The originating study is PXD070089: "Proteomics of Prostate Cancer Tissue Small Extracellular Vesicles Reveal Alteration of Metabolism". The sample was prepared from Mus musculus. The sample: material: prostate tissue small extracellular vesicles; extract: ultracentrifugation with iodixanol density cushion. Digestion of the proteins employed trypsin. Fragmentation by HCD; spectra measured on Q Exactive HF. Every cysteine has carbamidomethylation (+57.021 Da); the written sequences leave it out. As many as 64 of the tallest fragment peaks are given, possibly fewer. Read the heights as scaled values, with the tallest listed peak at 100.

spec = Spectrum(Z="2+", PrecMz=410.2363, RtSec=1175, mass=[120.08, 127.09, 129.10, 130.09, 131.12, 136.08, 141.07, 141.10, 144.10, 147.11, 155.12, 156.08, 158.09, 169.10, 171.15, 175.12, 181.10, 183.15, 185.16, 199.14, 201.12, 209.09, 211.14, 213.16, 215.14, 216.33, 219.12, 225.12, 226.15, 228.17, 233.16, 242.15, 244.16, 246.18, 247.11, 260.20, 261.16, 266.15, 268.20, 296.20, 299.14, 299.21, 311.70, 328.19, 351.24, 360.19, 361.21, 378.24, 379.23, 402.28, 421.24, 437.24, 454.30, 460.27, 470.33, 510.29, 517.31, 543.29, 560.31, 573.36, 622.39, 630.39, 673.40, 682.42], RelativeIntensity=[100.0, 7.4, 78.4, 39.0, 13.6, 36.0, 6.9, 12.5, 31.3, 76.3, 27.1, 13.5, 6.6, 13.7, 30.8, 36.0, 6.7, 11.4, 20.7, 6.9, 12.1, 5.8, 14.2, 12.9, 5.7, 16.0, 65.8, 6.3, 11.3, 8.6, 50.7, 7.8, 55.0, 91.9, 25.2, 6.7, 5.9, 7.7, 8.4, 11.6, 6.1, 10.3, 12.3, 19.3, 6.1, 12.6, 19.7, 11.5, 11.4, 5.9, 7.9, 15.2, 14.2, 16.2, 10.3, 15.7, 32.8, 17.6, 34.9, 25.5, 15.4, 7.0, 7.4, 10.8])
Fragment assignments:
y2	246.18
y1-H2O	129.10
y1	147.11
a2	219.12
y1-NH3	130.09
y5	573.36
b2	247.11
y3	361.21
internal IVD	328.19
y4	460.27
b5-CH4SO	510.29
b3	360.19
b3-CH4SO	296.20
precursor-CH4SO^2+	378.24
y2-H2O	228.17
Candidate: M[Oxidation]VIVDVK, firm
Modifications: oxidation on M1; Elemental formula: C36H66N8O11S; Calculated mass: 818.4572 Da; Precursor mass error: +1.1 ppm; Matched intensity: 38%; Bonds covered: 5 of 6; Protein: Pregnancy zone protein (Pzp, Q61838); Protein's organism: Mus musculus; Precursor neutral mass: 818.458 Da